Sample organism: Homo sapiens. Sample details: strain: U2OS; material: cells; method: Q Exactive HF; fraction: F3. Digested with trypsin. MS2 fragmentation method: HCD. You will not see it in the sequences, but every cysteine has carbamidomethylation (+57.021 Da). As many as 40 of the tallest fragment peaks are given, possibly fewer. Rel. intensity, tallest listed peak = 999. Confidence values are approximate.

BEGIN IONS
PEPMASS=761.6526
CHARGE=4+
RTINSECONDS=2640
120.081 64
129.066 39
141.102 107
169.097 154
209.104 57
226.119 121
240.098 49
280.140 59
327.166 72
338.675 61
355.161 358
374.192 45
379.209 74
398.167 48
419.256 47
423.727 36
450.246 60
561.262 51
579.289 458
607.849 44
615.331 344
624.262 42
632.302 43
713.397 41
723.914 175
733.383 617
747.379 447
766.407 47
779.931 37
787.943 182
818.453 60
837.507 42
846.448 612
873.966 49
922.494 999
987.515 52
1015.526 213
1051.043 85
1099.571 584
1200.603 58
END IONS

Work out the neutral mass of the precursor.
Subtract 1.00728 from the m/z and multiply the result by 4: 3042.581 Da.

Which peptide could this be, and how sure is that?
AHAVAEPAVPAGEPGDQPQAEAIPGLAARPR
Assignment confidence: almost certain, 99%

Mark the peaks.
922.494: y18++
733.383: y22+++
846.448: b9
1099.571: y22++
579.289: b6
747.379: b8
355.161: internal-PAGE
615.331: y18+++
1015.526: y20++
787.943: y15++
723.914: y14++
169.097: internal-PA
226.119: internal-QP
141.102: internal-PA-CO
1051.043: y21++
379.209: b4
338.675: b7++
818.453: a9
450.246: b5
280.140: b3
1200.603: b13
209.104: b2
873.966: y17++
398.167: internal-PGDQ
766.407: y23+++
419.256: y8++
374.192: b8++
837.507: y8
129.066: internal-AG
423.727: b9++

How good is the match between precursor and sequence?
Theoretical m/z 761.6482; mass error +5.8 ppm.